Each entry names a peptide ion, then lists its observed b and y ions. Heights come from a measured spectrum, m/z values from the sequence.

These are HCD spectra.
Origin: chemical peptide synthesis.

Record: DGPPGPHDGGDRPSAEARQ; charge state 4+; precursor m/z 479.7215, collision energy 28
(147.076 7) y1,
(173.056 4) b2,
(252.132 1) y4²⁺,
(270.108 1) b3,
(374.215 2) y3,
(379.693 1) y7²⁺,
(457.744 2) y8²⁺,
(465.884 3) y13³⁺,
(498.234 6) y14³⁺,
(517.242 16) y15³⁺,
(549.593 100) y16³⁺,
(572.279 11) y11²⁺,
(581.943 32) y17³⁺,
(600.951 3) y18³⁺,
(629.792 9) y12²⁺,
(698.322 1) y13²⁺,
(746.848 1) y14²⁺,
(758.379 1) y7,
(775.359 1) y15²⁺,
(823.885 1) y16²⁺

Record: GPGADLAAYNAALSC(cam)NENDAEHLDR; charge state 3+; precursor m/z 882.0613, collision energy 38
(155.081 64) b2,
(175.119 100) y1,
(212.103 69) b3,
(270.648 10) y4²⁺,
(283.140 28) b4,
(290.146 36) y2,
(398.167 40) b5,
(403.230 40) y3,
(428.201 8) y7²⁺,
(511.251 14) b6,
(540.289 83) y4,
(582.288 14) b7,
(653.325 20) b8,
(669.331 22) y5,
(686.781 6) y11²⁺,
(740.369 79) y6,
(816.389 11) b9,
(855.396 18) y7,
(930.432 15) b10,
(969.438 34) y8,
(1001.469 7) b11,
(1098.481 14) y9,
(1212.524 20) y10,
(1372.555 13) y11,
(1459.587 31) y12,
(1572.671 10) y13

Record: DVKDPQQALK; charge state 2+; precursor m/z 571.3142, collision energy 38
(147.113 19) y1,
(215.103 6) b2,
(260.197 9) y2,
(331.234 9) y3,
(342.172 3) b6²⁺,
(342.706 6) y6²⁺,
(343.198 9) b3,
(406.201 2) b7²⁺,
(441.719 1) b8²⁺,
(458.225 16) b4,
(459.293 13) y4,
(464.267 10) y8²⁺,
(513.801 2) y9²⁺,
(587.351 4) y5,
(683.336 5) b6,
(684.404 100) y6,
(799.431 31) y7,
(811.394 2) b7,
(882.432 4) b8,
(927.526 17) y8

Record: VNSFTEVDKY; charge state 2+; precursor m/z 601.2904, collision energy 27
(182.081 30) y1,
(214.119 54) b2,
(301.151 19) b3,
(310.176 22) y2,
(425.203 24) y3,
(448.219 2) b4,
(510.753 3) b9²⁺,
(524.271 15) y4,
(551.756 7) y9²⁺,
(653.314 19) y5,
(678.309 5) b6,
(754.362 57) y6,
(777.378 3) b7,
(892.405 2) b8,
(901.430 30) y7,
(988.462 100) y8,
(1102.505 42) y9

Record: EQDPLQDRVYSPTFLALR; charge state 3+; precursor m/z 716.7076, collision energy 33
(175.119 12) y1,
(258.108 5) b2,
(288.203 2) y2,
(359.240 6) y3,
(373.135 2) b3,
(409.250 10) y7²⁺,
(452.766 1) y8²⁺,
(472.324 8) y4,
(541.267 1) b9²⁺,
(619.393 14) y5,
(661.883 14) y11²⁺,
(719.396 14) y12²⁺,
(720.440 12) y6,
(783.425 22) y13²⁺,
(817.493 26) y7,
(839.967 10) y14²⁺,
(888.494 100) y15²⁺,
(904.525 14) y8,
(946.007 20) y16²⁺,
(987.502 1) b17²⁺,
(1067.588 8) y9,
(1081.527 1) b9,
(1166.657 2) y10,
(1331.623 1) b11

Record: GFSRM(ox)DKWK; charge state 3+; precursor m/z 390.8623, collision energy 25
(147.113 6) y1,
(205.097 9) b2,
(224.619 1) b4²⁺,
(231.147 2) y3²⁺,
(288.661 1) y4²⁺,
(292.129 1) b3,
(298.136 1) b5²⁺,
(333.192 6) y2,
(355.650 1) b6²⁺,
(362.178 1) y5²⁺,
(419.697 3) b7²⁺,
(440.229 3) y6²⁺,
(448.230 1) b4,
(461.287 4) y3,
(483.745 100) y7²⁺,
(512.737 2) b8²⁺,
(557.279 5) y8²⁺,
(576.314 1) y4,
(595.266 1) b5,
(710.293 1) b6,
(723.349 1) y5,
(838.388 2) b7

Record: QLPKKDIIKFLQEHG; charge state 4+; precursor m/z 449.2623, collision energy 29
(213.098 17) y2,
(242.150 4) b2,
(292.145 2) y5²⁺,
(342.141 8) y3,
(355.713 1) b6²⁺,
(365.680 5) y6²⁺,
(429.727 15) y7²⁺,
(443.250 11) y11³⁺,
(470.199 17) y4,
(485.949 10) y12³⁺,
(486.269 24) y8²⁺,
(518.300 100) y13³⁺,
(542.811 15) y9²⁺,
(555.994 2) y14³⁺,
(583.283 21) y5,
(600.325 24) y10²⁺,
(664.372 18) y11²⁺,
(710.420 2) b6,
(728.420 9) y12²⁺,
(730.352 28) y6,
(776.946 2) y13²⁺,
(858.447 11) y7

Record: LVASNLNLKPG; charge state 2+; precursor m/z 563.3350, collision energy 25
(173.092 100) y2,
(213.160 93) b2,
(284.197 18) b3,
(301.187 31) y3,
(321.203 1) y6²⁺,
(371.229 4) b4,
(378.224 2) y7²⁺,
(414.271 5) y4,
(421.740 1) y8²⁺,
(457.259 10) y9²⁺,
(477.293 1) b9²⁺,
(485.272 3) b5,
(506.793 5) y10²⁺,
(525.819 1) b10²⁺,
(528.314 15) y5,
(598.356 5) b6,
(641.398 8) y6,
(712.399 5) b7,
(755.441 9) y7,
(825.483 14) b8,
(842.473 23) y8,
(913.510 95) y9,
(953.578 11) b9,
(1012.579 6) y10

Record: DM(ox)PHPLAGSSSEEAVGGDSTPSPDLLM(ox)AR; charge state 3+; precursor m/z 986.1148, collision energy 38
(175.119 49) y1,
(246.156 27) y2,
(263.070 26) b2,
(393.191 11) y3,
(416.223 27) y7²⁺,
(459.739 6) y8²⁺,
(497.181 44) b4,
(506.276 17) y4,
(508.266 14) y9²⁺,
(594.234 6) b5,
(619.360 38) y5,
(677.783 10) b13²⁺,
(707.318 19) b6,
(734.387 19) y6,
(778.355 23) b7,
(831.439 50) y7,
(835.377 18) b8,
(918.471 18) y8,
(922.409 15) b9,
(1015.524 100) y9,
(1096.473 16) b11,
(1116.572 9) y10,
(1203.604 10) y11,
(1225.515 10) b12,
(1354.558 9) b13,
(1425.595 18) b14,
(1432.674 15) y14

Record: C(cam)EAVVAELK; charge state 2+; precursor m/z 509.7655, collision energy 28
(147.113 10) y1,
(260.197 24) y2,
(290.081 54) b2,
(329.710 1) y6²⁺,
(361.118 46) b3,
(365.229 1) y7²⁺,
(389.239 6) y3,
(460.186 15) b4,
(460.277 24) y4,
(559.254 4) b5,
(559.345 52) y5,
(630.292 3) b6,
(658.413 39) y6,
(729.451 100) y7,
(759.334 3) b7,
(858.493 13) y8,
(872.418 1) b8

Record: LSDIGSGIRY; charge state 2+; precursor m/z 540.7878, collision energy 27
(182.081 21) y1,
(201.123 23) b2,
(316.150 39) b3,
(338.182 4) y2,
(383.216 2) y7²⁺,
(429.234 4) b4,
(450.251 1) b9²⁺,
(451.266 2) y3,
(484.246 1) y9²⁺,
(486.256 2) b5,
(508.288 8) y4,
(595.320 13) y5,
(652.341 100) y6,
(743.393 1) b8,
(765.425 23) y7,
(880.452 43) y8,
(967.484 33) y9

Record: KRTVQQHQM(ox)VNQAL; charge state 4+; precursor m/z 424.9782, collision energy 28
(132.102 37) y1,
(203.139 6) y2,
(336.190 1) b8³⁺,
(385.201 13) b9³⁺,
(418.224 9) b10³⁺,
(439.751 4) b7²⁺,
(456.238 100) b11³⁺,
(498.925 56) b12³⁺,
(503.781 4) b8²⁺,
(522.604 7) b13³⁺,
(523.604 1) y13³⁺,
(577.298 13) b9²⁺,
(626.833 26) b10²⁺,
(683.854 46) b11²⁺,
(741.437 1) b6,
(747.883 26) b12²⁺,
(878.495 1) b7

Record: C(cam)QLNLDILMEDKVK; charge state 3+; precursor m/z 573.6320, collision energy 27
(147.113 23) y1,
(246.181 3) y2,
(289.096 29) b2,
(374.276 5) y3,
(375.197 15) y6²⁺,
(402.181 14) b3,
(431.739 24) y7²⁺,
(488.281 12) y8²⁺,
(489.303 13) y4,
(516.224 16) b4,
(602.336 15) y10²⁺,
(618.346 47) y5,
(629.308 16) b5,
(659.358 22) y11²⁺,
(715.900 63) y12²⁺,
(744.334 69) b6,
(749.386 100) y6,
(779.929 4) y13²⁺,
(857.419 35) b7,
(862.470 56) y7,
(970.503 7) b8,
(975.554 9) y8,
(1090.581 8) y9,
(1203.665 3) y10